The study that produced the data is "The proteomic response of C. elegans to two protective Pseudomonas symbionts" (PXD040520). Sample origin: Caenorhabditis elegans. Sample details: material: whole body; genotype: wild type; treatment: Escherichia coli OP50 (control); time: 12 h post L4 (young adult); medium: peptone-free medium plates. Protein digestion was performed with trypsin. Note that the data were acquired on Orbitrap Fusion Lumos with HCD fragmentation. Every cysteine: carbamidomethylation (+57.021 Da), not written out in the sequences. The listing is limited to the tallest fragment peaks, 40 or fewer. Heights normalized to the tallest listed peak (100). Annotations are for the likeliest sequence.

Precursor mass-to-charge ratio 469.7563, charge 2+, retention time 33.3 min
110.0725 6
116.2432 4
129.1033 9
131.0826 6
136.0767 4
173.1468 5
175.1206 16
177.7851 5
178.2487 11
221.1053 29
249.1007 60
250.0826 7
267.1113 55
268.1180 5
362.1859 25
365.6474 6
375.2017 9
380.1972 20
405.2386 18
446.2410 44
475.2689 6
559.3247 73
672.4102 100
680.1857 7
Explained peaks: y1 = 175.1206; y3 = 375.2017; y4 = 446.2410; y5 = 559.3247; y6 = 672.4102; y7^2+ = 405.2386; b2 = 267.1113; b3 = 380.1972; b2-18 = 249.1007; b3-18 = 362.1859; b4-18 = 475.2689; Imm-H = 110.0725
Rank 1: EHLLAAER
Chance of being right: 0.99
Calculated monoisotopic mass: 937.4981 Da | Bonds covered: 6 of 7 | Species: Caenorhabditis elegans | Neutral mass: 937.498 Da | Order not fixed by the main ion series: A6-E7